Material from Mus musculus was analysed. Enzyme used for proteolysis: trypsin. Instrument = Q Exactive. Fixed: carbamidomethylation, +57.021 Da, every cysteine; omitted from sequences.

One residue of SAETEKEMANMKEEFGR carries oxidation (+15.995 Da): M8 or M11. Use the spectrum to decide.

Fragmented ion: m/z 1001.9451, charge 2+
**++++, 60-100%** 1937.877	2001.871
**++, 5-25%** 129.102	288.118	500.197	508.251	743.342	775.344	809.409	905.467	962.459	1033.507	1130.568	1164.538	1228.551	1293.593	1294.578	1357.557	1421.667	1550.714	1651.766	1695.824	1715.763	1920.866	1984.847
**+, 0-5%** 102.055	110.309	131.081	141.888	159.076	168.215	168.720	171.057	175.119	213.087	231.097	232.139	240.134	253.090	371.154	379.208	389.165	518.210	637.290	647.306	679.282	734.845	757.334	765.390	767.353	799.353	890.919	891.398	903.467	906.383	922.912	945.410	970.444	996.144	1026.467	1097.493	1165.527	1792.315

For y_8 at 1026.467 and y_9 at 1097.493, M11 gives a match and placement on M8 gives none. SAETEKEMANM[+15.9949]KEEFGR, with M11 as the site.

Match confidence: confident, 99%
Marked peaks: 102.055 [imm. E] | 131.081 [a_2] | 159.076 [b_2] | 175.119 [y_1] | 232.139 [y_2] | 288.118 [b_3] | 371.154 [b_4-H2O] | 379.208 [y_3] | 389.165 [b_4] | 500.197 [b_5-H2O] | 508.251 [y_4] | 518.210 [b_5] | 637.290 [y_5] | 743.342 [y_12^2] | 757.334 [b_7-H2O] | 765.390 [y_6] | 775.344 [b_7] | 799.353 [y_13-NH3^2] | 906.383 [b_8] | 922.912 [y_15^2] | 1026.467 [y_8] | 1033.507 [y_9-CH4SO] | 1097.493 [y_9] | 1164.538 [y_10-CH4SO] | 1228.551 [y_10] | 1293.593 [y_11-CH4SO] | 1550.714 [y_13-CH4SO] | 1651.766 [y_14-CH4SO] | 1715.763 [y_14]